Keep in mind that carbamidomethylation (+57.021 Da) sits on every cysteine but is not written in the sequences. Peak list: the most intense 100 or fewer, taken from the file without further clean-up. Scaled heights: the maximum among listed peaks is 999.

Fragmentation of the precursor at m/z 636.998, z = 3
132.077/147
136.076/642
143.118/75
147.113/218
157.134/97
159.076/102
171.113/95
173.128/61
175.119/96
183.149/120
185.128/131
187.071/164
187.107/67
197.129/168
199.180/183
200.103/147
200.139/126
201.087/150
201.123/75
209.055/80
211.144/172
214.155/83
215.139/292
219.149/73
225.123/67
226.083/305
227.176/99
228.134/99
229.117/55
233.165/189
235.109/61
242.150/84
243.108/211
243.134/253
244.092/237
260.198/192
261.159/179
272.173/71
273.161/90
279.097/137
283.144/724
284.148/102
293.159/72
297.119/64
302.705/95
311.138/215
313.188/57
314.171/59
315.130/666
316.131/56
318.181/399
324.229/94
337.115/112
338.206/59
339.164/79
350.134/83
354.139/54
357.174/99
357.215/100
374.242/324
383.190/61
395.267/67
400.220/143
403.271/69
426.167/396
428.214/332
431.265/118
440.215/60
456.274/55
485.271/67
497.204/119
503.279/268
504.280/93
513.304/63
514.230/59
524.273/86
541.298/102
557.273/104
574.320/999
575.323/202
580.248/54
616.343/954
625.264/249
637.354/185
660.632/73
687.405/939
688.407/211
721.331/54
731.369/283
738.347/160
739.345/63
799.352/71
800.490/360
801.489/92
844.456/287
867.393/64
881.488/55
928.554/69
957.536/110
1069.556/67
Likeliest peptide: FYDAQLENQLIAENLK [firm]
Formula: C86H133N21O28 | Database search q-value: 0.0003 | From protein: Transmembrane protein (tag-280, Q9U3J2)
Peak identities:
147.113	y1
260.198	y2
374.242	y3
503.279	y4
574.320	y5
687.405	y6
800.490	y7
928.554	y8
311.138	b2
426.167	b3
497.204	b4
625.264	b5
738.347	b6
867.393	b7
357.215	y3-17
485.271	y4-18
283.144	a2
313.188	internal-AQL
314.171	internal-IAE
315.130	internal-DAQ
350.134	internal-YDA
428.214	internal-DAQL
136.076	Y immonium
284.148	a2 M+1
316.131	internal-DAQ M+1
504.280	y4 M+1
575.323	y5 M+1
688.407	y6 M+1
739.345	b6 M+1
801.489	y7 M+1
Probably co-isolated: GLFLIDPSGTVR/2 at m/z 637.86, with b2 171.113, y1 175.119, b3 318.181, b4 431.265, y6 616.343, y7 731.369, y8 844.456, y9 957.536

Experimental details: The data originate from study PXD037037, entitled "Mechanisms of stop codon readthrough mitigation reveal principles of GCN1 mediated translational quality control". The study covers Caenorhabditis elegans and Homo sapiens. Cleaved with trypsin. Instrument: Q Exactive HF, HCD.